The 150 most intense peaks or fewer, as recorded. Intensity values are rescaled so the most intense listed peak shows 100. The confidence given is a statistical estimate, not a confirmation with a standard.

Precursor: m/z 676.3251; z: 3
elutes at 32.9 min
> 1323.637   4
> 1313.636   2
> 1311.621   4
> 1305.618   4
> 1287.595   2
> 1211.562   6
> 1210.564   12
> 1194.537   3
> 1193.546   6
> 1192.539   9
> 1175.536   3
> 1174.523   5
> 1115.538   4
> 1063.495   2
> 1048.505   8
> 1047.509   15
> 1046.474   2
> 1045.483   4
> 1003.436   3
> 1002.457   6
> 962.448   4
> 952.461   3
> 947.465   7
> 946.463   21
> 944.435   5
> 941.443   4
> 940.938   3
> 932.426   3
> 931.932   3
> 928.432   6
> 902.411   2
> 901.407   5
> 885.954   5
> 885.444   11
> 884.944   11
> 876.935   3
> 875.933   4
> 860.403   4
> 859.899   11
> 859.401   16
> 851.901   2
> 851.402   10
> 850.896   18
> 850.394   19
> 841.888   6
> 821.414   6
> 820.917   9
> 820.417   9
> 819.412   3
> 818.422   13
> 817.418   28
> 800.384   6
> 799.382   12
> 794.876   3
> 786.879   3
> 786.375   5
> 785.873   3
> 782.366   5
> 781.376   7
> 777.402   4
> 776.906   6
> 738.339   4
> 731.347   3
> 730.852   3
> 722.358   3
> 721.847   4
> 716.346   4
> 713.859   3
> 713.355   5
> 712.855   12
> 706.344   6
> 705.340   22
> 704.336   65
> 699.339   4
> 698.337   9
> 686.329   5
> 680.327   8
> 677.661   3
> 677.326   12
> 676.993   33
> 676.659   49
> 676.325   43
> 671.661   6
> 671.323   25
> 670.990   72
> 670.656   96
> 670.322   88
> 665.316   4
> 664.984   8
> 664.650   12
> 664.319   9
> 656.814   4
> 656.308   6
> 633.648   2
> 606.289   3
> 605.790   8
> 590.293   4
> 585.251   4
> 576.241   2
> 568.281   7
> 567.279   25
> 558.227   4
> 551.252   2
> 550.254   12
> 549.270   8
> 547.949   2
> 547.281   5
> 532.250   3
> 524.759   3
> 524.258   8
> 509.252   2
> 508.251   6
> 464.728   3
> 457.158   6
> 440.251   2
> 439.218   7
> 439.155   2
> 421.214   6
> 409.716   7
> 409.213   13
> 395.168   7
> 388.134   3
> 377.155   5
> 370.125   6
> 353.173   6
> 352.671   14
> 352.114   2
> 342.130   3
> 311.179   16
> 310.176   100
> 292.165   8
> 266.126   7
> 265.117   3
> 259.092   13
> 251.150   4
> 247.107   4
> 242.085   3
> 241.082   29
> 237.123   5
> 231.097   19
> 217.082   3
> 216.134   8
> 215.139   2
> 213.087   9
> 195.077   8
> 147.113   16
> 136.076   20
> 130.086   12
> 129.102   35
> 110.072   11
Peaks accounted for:
- y1 +K, 147.113
- y2 +Y, 310.176
- y3 +E, 439.218
- y4 +Q, 567.279
- y5 +H, 704.336
- y5 2+, 352.671
- y6 +I, 817.418
- y6 2+, 409.213
- y7 +E, 946.463
- y8 +T, 1047.509
- y8 2+, 524.258
- y9 2+ +Y, 605.790
- y10 +T, 1311.621
- y10 2+, 656.308
- y11 2+ +L, 712.855
- y12 2+ +K, 776.906
- y13 2+ +S, 820.417
- y13 3+, 547.281
- y14 2+ +E, 884.944
- y14 3+, 590.293
- b2 +EE, 259.092
- b3 +E, 388.134
- b6 +SKL, 716.346
- b11, 1323.637
- b12 2+ +H, 730.852
- b13 2+ +Q, 794.876
- b14 2+ +E, 859.401
- b15 2+ +Y, 940.938
- y1-H2O, 129.102
- y1-NH3, 130.086
- y2-H2O, 292.165
- y3-H2O, 421.214
- y4-H2O, 549.270
- y4-NH3, 550.254
- y5-H2O, 686.329
- y7-H2O 2+, 464.728
- y14-H2O 2+, 875.933
- b2-H2O, 241.082
- b3-H2O, 370.125
- b4-H2O, 457.158
- b5-H2O, 585.251
- b6-H2O, 698.337
- b7-H2O, 799.382
- b8-H2O, 962.448
- b9-H2O, 1063.495
- b9-H2O 2+, 532.250
- b10-H2O, 1192.539
- b11-H2O, 1305.618
- b12-H2O 2+, 721.847
- b13-H2O 2+, 785.873
- b14-H2O 2+, 850.394
- b15-H2O 2+, 931.932
- a2, 231.097
- precursor-H2O 3+, 670.322
- precursor 3+, 676.325
- int LT, 215.139
- int SK, 216.134
- int ES, 217.082
- int TY-CO, 237.123
- int TY-H2O, 247.107
- int IH, 251.150
- int TY, 265.117
- int HQ, 266.126
- int HQE-H2O, 377.155
- int HQE, 395.168
- int EIHQ, 508.251
- int HQEY, 558.227
- H immonium, 110.072
- Y immonium, 136.076
- b2-H2O isotope, 242.085
- y2 isotope, 311.179
- y5 2+ isotope, 353.173
- y6 2+ isotope, 409.716
- int EIHQ isotope, 509.252
- y8 2+ isotope, 524.759
- y4 isotope, 568.281
- y9 2+ isotope, 606.289
- y10 2+ isotope, 656.814
- precursor-H2O 3+ isotope, 670.656
- precursor-H2O 3+ 2nd isotope, 670.990
- precursor-H2O 3+ 3rd isotope, 671.323
- precursor 3+ isotope, 676.659
- precursor 3+ 2nd isotope, 676.993
- precursor 3+ 3rd isotope, 677.326
- b6-H2O isotope, 699.339
- y5 isotope, 705.340
- y5 2nd isotope, 706.344
- y11 2+ isotope, 713.355
- y11 2+ 2nd isotope, 713.859
- y12 2+ isotope, 777.402
- b13-H2O 2+ isotope, 786.375
- b13-H2O 2+ 2nd isotope, 786.879
- b7-H2O isotope, 800.384
- y6 isotope, 818.422
- y13 2+ isotope, 820.917
- y13 2+ 2nd isotope, 821.414
- b14-H2O 2+ isotope, 850.896
- b14-H2O 2+ 2nd isotope, 851.402
- b14-H2O 2+ 3rd isotope, 851.901
- b14 2+ isotope, 859.899
- b14 2+ 2nd isotope, 860.403
- y14 2+ isotope, 885.444
- b15-H2O 2+ isotope, 932.426
- b15 2+ isotope, 941.443
- y7 isotope, 947.465
- y8 isotope, 1048.505
- b10-H2O isotope, 1193.546
Candidate: EEESKLTYTEIHQEYK (prob. 0.99)
Modified residues: none | Formula: C89H135N21O33 | Monoisotopic mass: 2025.9531 Da | Error: +0.2 ppm | Share of listed intensity explained: 88% | Bonds covered: 14 of 15 | Protein match: Cilia- and flagella-associated protein 36 (CFAP36, Q96G28) | Residues: 43-58 | Species: Homo sapiens | Precursor neutral mass: 2025.953 Da | Order not fixed by the main ion series: none

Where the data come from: Species: Homo sapiens. Dissociation method: HCD.